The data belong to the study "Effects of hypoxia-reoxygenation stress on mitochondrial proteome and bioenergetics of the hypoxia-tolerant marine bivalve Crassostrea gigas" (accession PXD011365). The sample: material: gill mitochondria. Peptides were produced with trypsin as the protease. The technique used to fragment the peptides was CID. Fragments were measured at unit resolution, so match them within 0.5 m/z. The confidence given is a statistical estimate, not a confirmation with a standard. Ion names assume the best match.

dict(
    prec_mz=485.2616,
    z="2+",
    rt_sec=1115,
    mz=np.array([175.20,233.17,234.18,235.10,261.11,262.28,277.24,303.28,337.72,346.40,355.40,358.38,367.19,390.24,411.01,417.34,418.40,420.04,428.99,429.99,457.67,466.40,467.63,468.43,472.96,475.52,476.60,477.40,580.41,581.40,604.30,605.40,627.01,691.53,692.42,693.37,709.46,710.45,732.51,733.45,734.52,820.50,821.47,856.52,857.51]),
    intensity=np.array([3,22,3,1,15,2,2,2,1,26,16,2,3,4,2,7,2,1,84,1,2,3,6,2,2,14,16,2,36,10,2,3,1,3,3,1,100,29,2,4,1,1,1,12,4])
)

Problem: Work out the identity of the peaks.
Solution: 175.20 y1, 233.17 a2, 261.11 b2, 303.28 y2, 346.40 y5-H2O^2, 355.40 y5^2, 390.24 b3, 417.34 y3, 418.40 y3 iso1, 428.99 y6^2, 476.60 precursor-H2O^2, 580.41 y4, 581.40 y4 iso1, 691.53 y5-H2O, 692.42 y5-NH3, 693.37 y5-NH3 iso1, 709.46 y5, 710.45 y5 iso1, 856.52 y6, 857.51 y6 iso1

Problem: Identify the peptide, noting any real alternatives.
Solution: IFEYNKR
Match probability: 99%